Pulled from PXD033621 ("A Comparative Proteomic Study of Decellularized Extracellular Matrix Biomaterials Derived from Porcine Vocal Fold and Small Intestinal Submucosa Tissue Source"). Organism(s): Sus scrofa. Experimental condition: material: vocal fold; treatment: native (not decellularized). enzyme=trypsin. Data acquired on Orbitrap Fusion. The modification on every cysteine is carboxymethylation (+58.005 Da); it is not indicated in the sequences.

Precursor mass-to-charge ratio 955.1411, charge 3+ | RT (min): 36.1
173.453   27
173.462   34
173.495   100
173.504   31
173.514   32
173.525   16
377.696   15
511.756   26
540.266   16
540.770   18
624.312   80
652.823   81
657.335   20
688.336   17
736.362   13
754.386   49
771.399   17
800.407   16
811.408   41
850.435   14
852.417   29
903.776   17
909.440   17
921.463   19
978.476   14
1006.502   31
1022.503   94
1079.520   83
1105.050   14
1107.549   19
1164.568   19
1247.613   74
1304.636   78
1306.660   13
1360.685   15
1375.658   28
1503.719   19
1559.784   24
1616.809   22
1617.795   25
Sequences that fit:
#1 TRVTLEECEKIQAFDPELWVWGR | possible, 60%
Measured neutral mass: 2862.401 Da
Fragment annotation: 624.312 is b10²⁺, 652.823 is y10²⁺, 688.336 is y11²⁺, 736.362 is b12-NH3²⁺, 771.399 is b13-H2O²⁺, 800.407 is y13-NH3²⁺, 811.408 is internal PELWVW, 1247.613 is b10, 1304.636 is y10, 1360.685 is b11, 1375.658 is y11, 1503.719 is y12, 1559.784 is b13, 1616.809 is y13